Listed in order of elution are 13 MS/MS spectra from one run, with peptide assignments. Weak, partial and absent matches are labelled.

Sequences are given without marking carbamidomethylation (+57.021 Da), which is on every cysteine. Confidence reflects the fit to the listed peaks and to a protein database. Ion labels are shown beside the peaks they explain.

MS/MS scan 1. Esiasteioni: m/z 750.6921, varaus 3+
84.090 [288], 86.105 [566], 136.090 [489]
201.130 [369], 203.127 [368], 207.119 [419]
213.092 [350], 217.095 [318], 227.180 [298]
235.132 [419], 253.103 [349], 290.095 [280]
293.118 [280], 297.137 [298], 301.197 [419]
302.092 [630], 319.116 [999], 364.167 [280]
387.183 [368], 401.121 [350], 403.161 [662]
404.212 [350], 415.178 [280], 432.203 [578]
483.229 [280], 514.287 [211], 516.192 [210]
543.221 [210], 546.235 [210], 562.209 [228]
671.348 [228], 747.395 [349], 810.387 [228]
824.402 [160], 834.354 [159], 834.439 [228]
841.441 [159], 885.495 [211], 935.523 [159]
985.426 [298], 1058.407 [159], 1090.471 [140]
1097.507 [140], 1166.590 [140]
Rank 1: no reliable match

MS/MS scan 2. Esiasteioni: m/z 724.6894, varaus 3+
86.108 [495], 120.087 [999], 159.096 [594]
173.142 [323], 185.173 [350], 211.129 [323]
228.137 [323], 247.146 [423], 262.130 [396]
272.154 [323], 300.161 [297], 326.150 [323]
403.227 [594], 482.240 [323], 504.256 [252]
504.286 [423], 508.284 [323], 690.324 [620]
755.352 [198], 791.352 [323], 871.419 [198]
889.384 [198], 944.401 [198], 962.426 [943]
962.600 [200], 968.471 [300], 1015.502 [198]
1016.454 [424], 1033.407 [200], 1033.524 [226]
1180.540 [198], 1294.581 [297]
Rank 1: unidentified

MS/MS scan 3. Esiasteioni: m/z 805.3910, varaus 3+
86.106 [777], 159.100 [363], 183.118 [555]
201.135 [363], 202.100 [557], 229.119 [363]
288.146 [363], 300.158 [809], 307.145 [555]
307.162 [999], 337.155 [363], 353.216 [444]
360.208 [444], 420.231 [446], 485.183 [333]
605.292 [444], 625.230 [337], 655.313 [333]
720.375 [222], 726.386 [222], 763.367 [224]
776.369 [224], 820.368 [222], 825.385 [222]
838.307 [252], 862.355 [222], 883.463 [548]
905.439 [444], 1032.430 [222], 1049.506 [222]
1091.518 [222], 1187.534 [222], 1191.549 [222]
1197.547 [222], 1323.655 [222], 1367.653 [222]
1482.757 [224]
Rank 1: none found

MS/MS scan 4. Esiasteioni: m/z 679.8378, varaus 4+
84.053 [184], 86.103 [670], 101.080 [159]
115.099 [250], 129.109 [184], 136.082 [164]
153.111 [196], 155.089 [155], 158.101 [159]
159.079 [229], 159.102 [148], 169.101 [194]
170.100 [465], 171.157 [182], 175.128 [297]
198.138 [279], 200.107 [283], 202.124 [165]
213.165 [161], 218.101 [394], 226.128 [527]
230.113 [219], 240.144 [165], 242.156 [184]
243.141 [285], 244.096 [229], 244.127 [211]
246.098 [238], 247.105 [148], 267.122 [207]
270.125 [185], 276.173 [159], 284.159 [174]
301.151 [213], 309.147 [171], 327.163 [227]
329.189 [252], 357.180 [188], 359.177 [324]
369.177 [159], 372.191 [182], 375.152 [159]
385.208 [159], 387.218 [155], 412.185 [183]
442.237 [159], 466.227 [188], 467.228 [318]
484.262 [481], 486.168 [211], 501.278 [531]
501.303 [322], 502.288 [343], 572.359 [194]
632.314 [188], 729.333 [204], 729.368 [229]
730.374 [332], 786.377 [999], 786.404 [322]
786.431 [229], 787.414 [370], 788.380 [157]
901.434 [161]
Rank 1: none found

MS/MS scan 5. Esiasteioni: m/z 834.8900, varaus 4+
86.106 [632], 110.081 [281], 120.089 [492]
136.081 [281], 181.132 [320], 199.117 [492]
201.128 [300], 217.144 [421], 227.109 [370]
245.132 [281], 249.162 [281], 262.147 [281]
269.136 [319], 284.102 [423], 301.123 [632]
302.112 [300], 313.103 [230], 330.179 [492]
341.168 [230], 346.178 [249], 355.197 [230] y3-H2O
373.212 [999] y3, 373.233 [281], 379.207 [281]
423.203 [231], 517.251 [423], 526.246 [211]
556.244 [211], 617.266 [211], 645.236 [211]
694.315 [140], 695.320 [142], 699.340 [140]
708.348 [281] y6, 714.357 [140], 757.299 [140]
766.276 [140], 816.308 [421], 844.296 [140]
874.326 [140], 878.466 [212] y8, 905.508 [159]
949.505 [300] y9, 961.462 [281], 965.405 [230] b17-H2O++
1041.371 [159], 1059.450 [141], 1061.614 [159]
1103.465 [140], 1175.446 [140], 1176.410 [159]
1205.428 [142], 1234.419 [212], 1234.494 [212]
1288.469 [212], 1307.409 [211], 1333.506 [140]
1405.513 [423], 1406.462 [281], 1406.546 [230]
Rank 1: NGEMLIVMDDEDRENEGDLVLAGIFSTPEK - 0.60

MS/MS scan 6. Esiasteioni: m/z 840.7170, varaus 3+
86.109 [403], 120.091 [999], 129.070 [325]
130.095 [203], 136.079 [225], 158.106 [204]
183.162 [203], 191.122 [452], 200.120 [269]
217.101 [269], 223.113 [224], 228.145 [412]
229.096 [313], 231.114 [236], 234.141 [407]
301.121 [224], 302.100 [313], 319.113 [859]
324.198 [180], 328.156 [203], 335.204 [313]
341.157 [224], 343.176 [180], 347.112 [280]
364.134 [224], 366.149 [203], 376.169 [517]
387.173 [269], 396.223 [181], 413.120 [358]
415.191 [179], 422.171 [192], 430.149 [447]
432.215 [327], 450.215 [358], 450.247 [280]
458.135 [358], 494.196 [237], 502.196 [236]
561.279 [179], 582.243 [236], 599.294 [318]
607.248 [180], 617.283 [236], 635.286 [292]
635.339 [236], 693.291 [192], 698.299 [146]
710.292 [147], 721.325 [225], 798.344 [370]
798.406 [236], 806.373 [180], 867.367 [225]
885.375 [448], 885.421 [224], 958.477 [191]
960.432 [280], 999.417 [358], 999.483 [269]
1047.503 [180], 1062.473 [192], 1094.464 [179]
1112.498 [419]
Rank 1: unassigned

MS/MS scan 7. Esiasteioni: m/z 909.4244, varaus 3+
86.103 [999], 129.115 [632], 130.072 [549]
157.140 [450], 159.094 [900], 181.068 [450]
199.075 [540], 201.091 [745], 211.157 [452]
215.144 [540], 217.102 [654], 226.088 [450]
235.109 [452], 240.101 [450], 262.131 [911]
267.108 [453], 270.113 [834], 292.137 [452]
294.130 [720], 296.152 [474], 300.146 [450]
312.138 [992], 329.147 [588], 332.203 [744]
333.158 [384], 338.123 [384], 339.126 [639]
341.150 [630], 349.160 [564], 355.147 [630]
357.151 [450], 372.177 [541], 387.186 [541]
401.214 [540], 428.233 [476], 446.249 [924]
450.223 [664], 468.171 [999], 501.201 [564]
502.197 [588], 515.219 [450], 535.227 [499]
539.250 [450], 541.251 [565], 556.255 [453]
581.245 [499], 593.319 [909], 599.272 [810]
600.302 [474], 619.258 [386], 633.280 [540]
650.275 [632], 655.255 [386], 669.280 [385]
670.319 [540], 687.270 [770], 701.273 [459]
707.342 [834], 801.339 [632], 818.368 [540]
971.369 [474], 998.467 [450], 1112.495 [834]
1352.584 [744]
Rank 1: no confident match

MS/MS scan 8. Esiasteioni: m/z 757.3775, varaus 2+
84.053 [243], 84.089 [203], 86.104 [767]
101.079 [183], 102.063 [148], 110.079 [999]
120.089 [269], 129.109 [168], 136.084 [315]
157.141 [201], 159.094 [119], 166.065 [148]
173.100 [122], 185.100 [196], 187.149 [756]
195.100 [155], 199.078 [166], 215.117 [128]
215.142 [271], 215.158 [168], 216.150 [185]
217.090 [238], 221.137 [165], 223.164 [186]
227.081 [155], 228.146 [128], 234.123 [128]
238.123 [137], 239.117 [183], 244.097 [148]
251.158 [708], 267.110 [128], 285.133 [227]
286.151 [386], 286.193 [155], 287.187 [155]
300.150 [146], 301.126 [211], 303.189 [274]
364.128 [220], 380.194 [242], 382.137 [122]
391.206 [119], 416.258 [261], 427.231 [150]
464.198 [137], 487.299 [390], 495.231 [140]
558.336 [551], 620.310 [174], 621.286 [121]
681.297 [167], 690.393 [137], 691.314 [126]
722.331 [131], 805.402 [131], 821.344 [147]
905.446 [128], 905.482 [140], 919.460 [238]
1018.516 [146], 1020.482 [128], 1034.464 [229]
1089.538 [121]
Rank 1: no confident match

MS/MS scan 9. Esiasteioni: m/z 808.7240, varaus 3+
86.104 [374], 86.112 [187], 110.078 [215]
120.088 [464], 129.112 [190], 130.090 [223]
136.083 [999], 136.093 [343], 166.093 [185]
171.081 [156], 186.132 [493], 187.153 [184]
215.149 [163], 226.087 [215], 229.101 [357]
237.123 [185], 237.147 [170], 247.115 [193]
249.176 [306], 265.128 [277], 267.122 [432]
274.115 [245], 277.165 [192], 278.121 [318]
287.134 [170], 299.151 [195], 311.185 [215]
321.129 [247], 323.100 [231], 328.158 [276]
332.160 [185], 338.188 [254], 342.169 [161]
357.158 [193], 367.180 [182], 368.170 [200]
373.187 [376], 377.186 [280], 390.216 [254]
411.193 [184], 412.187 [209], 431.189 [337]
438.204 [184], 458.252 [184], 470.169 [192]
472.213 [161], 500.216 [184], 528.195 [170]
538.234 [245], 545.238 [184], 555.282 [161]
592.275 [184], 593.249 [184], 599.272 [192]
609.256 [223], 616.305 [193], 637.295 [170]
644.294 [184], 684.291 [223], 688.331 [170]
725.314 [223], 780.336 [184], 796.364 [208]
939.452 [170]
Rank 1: unidentified

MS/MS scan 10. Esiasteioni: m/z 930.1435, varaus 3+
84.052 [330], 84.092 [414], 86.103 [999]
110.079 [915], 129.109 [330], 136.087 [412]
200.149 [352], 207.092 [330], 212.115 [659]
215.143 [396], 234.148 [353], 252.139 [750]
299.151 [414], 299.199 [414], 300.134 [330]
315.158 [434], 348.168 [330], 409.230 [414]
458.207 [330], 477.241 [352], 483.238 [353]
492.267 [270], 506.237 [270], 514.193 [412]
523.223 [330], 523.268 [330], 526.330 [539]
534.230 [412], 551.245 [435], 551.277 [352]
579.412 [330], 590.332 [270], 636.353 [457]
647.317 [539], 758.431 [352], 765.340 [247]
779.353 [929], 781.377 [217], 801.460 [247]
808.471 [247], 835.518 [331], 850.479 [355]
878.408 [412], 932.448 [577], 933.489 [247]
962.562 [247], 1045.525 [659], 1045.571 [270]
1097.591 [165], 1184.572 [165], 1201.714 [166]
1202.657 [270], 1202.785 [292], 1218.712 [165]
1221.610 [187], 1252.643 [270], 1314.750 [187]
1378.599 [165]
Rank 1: no reliable match

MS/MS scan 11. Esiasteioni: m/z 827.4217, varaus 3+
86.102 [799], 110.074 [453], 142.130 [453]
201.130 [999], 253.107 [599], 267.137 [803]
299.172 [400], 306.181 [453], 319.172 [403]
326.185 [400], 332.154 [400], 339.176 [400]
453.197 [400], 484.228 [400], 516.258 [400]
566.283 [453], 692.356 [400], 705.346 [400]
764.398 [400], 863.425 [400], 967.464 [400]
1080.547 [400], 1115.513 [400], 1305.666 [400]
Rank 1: unknown

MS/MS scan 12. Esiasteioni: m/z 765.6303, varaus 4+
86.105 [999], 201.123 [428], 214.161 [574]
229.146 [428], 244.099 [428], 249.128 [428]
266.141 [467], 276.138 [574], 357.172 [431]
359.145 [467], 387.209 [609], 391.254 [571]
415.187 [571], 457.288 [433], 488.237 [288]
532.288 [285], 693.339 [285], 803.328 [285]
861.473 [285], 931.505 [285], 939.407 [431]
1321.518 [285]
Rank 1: unidentified

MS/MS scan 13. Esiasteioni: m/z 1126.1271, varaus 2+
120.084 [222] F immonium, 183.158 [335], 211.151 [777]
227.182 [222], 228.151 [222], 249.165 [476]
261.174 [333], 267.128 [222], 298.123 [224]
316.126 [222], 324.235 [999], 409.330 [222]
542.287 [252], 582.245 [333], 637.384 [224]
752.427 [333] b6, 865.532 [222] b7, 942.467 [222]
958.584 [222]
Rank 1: TYFVLKLQSKGMIFYATIK - 0.30

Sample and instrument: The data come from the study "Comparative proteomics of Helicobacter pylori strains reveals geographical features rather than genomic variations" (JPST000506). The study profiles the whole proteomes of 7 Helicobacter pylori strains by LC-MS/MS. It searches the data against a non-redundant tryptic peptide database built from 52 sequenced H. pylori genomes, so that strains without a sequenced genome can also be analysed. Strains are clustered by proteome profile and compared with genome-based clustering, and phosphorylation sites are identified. The sample: organism: Helicobacter pylori. Protein cleavage by trypsin.